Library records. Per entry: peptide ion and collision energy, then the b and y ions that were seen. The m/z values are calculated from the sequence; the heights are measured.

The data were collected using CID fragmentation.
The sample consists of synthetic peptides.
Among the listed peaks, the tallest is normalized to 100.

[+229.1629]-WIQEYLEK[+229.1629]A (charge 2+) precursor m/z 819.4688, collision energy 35
345.22 2 y4++
416.25 41 b1
447.31 32 y2
529.33 26 b2
555.31 2 y7++
576.36 22 y3
611.85 2 y8++
657.39 27 b3
689.44 27 y4
774.94 100 b8++
786.43 38 b4
852.50 32 y5
949.50 20 b5
981.55 24 y6
1062.58 18 b6
1109.60 35 y7
1191.62 24 b7
1222.69 36 y8

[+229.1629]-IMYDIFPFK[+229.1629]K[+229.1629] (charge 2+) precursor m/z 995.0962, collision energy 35
343.25 13 b1
376.28 8 y1
474.29 17 b2
562.87 5 y5++
619.41 16 y6++
637.36 12 b3
676.92 3 y7++
733.53 10 y2
752.39 100 b4
758.45 3 y8++
807.46 10 b9++
823.97 10 y9++
865.47 39 b5
880.60 7 y3
977.65 78 y4
1012.54 32 b6
1109.59 2 b7
1124.72 45 y5
1237.81 52 y6
1256.66 3 b8
1352.83 18 y7
1515.90 15 y8
1613.92 6 b9
1646.94 20 y9

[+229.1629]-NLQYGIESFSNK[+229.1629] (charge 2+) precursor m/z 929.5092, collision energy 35
344.21 40 b1
376.28 24 y1
457.30 43 b2
490.32 14 y2
577.35 36 y3
585.36 90 b3
637.33 2 y9++
701.36 1 y10++
724.42 36 y4
748.42 54 b4
757.91 1 y11++
805.44 47 b5
811.45 97 y5
918.52 30 b6
940.49 40 y6
1047.57 64 b7
1053.58 18 y7
1110.60 100 y8
1134.60 21 b8
1273.66 85 y9
1281.67 10 b9
1368.70 9 b10
1401.72 26 y10
1482.74 17 b11
1514.81 18 y11

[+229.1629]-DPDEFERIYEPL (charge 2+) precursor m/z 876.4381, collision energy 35
345.20 33 b1
557.28 31 b3
559.77 8 b7++
616.31 3 b8++
686.32 11 b4
697.84 12 b9++
762.36 100 b10++
790.45 10 y6
810.89 8 b11++
833.39 6 b5
919.49 2 y7
962.43 8 b6
1066.56 10 y8
1118.53 1 b7
1195.60 36 y9
1231.62 1 b8
1310.63 1 y10
1394.68 3 b9
1407.68 68 y11
1523.72 7 b10

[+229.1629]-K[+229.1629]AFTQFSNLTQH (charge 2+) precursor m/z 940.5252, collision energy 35
385.18 4 y3
498.27 2 y4
587.43 10 b1
591.36 4 b6++
612.31 4 y5
634.87 2 b7++
658.47 6 b2
691.90 24 b8++
699.34 6 y6
748.44 48 b9++
798.96 45 b10++
805.53 10 b3
846.41 6 y7
862.99 100 b11++
906.58 4 b4
1034.64 9 b5
1075.52 2 y9
1181.71 10 b6
1222.59 2 y10
1268.74 5 b7
1293.62 6 y11
1382.78 7 b8
1495.87 14 b9
1596.92 13 b10
1724.97 12 b11

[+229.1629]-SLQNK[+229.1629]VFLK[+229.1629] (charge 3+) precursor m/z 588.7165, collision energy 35
188.64 3 y1++
317.20 11 b1
318.72 2 y3++
376.28 40 y1
430.29 11 b2
489.36 34 y2
515.33 89 b5++
546.88 20 y5++
558.34 15 b3
564.86 100 b6++
603.90 20 y6++
636.43 65 y3
638.39 70 b7++
667.93 24 y7++
672.39 10 b4
694.94 49 b8++
724.47 40 y8++
735.50 29 y4
1029.65 2 b5
1128.71 2 b6
1275.78 1 b7

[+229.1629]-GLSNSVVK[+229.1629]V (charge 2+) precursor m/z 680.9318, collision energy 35
287.19 9 b1
400.28 13 b2
475.34 24 y2
487.31 7 b3
574.41 25 y3
601.35 15 b4
622.39 100 b8++
673.48 20 y4
688.38 9 b5
760.51 14 y5
787.45 20 b6
874.56 12 y6
886.52 22 b7
961.59 21 y7
1074.67 5 y8

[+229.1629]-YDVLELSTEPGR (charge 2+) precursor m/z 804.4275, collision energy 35
329.19 78 y3
393.23 14 b1
458.24 5 y4
508.26 100 b2
559.28 6 y5
607.33 25 b3
608.31 19 y11++
646.32 16 y6
720.41 22 b4
759.40 39 y7
849.46 44 b5
888.44 15 y8
962.54 16 b6
1001.53 16 y9
1049.57 8 b7
1100.59 34 y10
1150.62 2 b8
1215.62 10 y11
1279.66 21 b9
1433.74 3 b11

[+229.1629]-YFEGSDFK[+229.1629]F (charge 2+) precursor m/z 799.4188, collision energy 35
393.23 34 b1
523.34 16 y2
529.77 2 y7++
540.30 11 b2
603.31 15 y8++
669.34 36 b3
670.41 86 y3
716.88 100 b8++
726.37 25 b4
813.40 5 b5
872.47 6 y5
928.42 84 b6
929.49 59 y6
1058.54 14 y7
1075.49 12 b7
1205.60 27 y8

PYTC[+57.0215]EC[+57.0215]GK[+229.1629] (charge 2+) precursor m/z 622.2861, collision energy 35
261.12 9 b2
361.69 5 y4++
362.17 16 b3
376.28 30 y1
433.30 53 y2
441.70 12 y5++
492.23 53 y6++
522.20 16 b4
573.76 26 y7++
593.33 100 y3
651.24 21 b5
722.37 35 y4
811.27 12 b6
868.30 9 b7
882.40 44 y5
983.45 58 y6
1146.51 5 y7

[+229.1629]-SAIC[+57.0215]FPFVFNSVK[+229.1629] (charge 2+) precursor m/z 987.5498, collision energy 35
317.20 7 b1
376.28 18 y1
388.24 20 b2
475.34 7 y2
501.32 26 b3
562.38 9 y3
661.35 50 b4
676.42 16 y4
808.42 52 b5
823.49 39 y5
905.48 5 b6
922.56 13 y6
1052.54 16 b7
1069.62 7 y7
1151.61 24 b8
1166.68 100 y8
1298.68 10 b9
1313.75 27 y9
1412.72 7 b10
1473.78 29 y10
1499.76 5 b11
1586.86 9 y11
1598.82 7 b12
1657.90 5 y12

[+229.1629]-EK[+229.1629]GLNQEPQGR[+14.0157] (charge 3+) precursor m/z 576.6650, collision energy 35
189.13 10 y1
236.14 2 y4++
246.16 4 y2
300.66 3 y5++
358.74 6 b2++
359.21 13 b1
364.69 1 y6++
374.21 4 y3
387.25 19 b3++
421.71 3 y7++
443.79 24 b4++
471.27 75 y4
478.25 2 y8++
500.81 52 b5++
506.76 7 y9++
564.84 71 b6++
600.31 11 y5
629.36 100 b7++
677.89 7 b8++
685.39 31 y10++
716.47 4 b2
728.37 12 y6
741.92 29 b9++
770.43 31 b10++
773.49 3 b3
842.41 17 y7
886.58 5 b4
955.50 2 y8
1000.62 2 b5
1012.52 6 y9
1257.72 4 b7

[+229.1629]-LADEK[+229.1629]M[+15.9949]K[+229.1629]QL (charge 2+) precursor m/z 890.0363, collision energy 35
343.25 15 b1
414.29 11 b2
529.32 100 b3
561.36 10 y5++
617.42 17 y3
625.88 61 y6++
658.36 19 b4
683.39 10 y7++
718.91 8 y8++
760.46 29 b7++
764.45 7 y4
824.49 77 b8++
1015.62 14 b5
1121.71 12 y5
1162.65 4 b6
1250.75 44 y6
1365.78 9 y7
1436.82 10 y8